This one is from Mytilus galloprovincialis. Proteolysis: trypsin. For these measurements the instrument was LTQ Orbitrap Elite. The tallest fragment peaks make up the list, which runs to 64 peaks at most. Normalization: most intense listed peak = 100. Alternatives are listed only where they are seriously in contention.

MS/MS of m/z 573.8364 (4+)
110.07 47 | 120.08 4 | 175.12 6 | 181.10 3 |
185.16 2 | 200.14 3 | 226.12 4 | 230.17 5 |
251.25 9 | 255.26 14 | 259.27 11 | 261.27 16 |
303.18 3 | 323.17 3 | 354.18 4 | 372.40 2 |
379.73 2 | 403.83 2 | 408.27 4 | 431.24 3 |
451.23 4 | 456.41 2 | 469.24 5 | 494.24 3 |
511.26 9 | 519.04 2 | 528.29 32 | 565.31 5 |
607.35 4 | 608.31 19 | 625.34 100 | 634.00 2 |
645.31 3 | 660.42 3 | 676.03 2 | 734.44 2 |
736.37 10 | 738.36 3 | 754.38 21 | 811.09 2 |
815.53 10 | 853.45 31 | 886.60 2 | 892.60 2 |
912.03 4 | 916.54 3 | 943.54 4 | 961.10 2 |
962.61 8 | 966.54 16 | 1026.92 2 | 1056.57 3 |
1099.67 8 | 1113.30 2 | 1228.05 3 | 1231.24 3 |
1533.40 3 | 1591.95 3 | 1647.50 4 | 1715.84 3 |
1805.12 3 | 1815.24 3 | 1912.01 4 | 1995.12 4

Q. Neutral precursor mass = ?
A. It is 2291.316 Da, since (m/z − 1.00728) × 4 gives that value.

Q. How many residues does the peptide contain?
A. It has 15 residues.

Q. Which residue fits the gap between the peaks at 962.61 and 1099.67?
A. Observed difference: 137.06. Matching residue: histidine (H). Residue mass: 137.06.

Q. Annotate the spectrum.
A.
m/z 175.12: y1 +R
m/z 303.18: y2 +Q
m/z 431.24: y3 +Q
m/z 528.29: y4 +P
m/z 625.34: y5 +P
m/z 754.38: y6 +E
m/z 853.45: y7 +V
m/z 966.54: y8 +L
m/z 815.53: b3 +(+229.16)-LK(+229.16)D
m/z 408.27: b3²⁺
m/z 962.61: b4 +F
m/z 1099.67: b5 +H
m/z 607.35: b6²⁺ +N
m/z 511.26: y4-NH3
m/z 608.31: y5-NH3
m/z 736.37: y6-H2O
m/z 226.12: int PQ
m/z 323.17: int PPQ
m/z 354.18: int PQQ
m/z 451.23: int PPQQ
m/z 110.07: immonium H
m/z 120.08: immonium F
m/z 230.17: whole tag

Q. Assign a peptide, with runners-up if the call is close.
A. (+229.16)-LK(+229.16)DFHNLLVEPPQQR, probability 0.99